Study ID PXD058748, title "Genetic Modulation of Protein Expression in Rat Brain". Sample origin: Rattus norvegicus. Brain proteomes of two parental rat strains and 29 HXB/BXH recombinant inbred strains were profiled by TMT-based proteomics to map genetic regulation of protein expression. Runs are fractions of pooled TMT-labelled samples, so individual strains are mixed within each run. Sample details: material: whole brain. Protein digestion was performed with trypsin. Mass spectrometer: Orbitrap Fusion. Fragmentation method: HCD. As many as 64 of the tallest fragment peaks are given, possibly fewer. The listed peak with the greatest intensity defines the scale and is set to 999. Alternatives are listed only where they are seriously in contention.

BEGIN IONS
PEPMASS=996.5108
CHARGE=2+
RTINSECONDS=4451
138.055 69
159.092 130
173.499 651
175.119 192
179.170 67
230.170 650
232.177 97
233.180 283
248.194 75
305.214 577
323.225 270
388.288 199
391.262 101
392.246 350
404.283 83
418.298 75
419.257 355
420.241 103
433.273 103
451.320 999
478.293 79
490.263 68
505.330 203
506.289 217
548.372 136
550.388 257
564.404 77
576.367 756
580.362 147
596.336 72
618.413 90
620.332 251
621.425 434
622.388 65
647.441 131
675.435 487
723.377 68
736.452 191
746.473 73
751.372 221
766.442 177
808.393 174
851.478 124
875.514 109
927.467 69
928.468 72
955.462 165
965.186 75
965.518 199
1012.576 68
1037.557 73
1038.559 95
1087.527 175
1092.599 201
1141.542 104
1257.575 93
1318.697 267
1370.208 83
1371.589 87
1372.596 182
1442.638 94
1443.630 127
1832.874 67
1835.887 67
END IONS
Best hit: (tmtpro)-NSNMGFWDDAVK(tmtpro) (99%)
PTMs: a TMTpro tag on the N-terminus and a TMTpro tag on K12 | Explained intensity: 41% | Backbone bonds with an ion: 11 of 11 | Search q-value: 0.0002 | Neutral mass: 1991.007 Da | Residues the ladder does not order: none
Peak annotations:
mz,ion
159.092,imm W
305.214,cleaved tag
391.262,a1
419.257,b1
451.320,y1
478.293,a2
506.289,b2
550.388,y2
620.332,b3
621.425,y3
723.377,a4
736.452,y4
751.372,b4
808.393,b5
851.478,y5
927.467,a6
928.468,a6 iso1
955.462,b6
1037.557,y6
1038.559,y6 iso1
1141.542,b7
1371.589,b9
1442.638,b10
1443.630,b10 iso1